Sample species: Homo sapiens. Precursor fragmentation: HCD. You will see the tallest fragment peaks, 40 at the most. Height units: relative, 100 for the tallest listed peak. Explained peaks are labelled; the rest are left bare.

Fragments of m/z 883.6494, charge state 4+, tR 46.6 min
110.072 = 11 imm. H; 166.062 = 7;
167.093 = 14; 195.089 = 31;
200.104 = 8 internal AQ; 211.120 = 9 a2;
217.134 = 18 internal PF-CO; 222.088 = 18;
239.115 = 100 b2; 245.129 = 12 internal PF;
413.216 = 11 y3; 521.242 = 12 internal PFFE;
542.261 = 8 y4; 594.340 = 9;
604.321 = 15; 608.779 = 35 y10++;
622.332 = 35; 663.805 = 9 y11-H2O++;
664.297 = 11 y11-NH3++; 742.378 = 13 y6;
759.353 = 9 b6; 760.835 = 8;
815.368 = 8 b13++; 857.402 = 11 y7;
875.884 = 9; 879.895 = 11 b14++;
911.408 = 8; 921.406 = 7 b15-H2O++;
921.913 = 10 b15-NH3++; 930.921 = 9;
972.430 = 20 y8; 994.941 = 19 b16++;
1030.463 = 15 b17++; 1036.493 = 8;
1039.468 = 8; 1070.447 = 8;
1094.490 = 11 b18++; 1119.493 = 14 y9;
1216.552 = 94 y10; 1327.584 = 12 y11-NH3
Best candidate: THPFFEPFRDPEEETEAQQPFDDSLEHEK [firm]
Calculated monoisotopic mass: 3530.5539 Da
Precursor mass error: +4.1 ppm
Intensity explained: 73%
Source protein: Mitogen-activated protein kinase 13 (MAPK13, O15264)
Position in protein: 304-332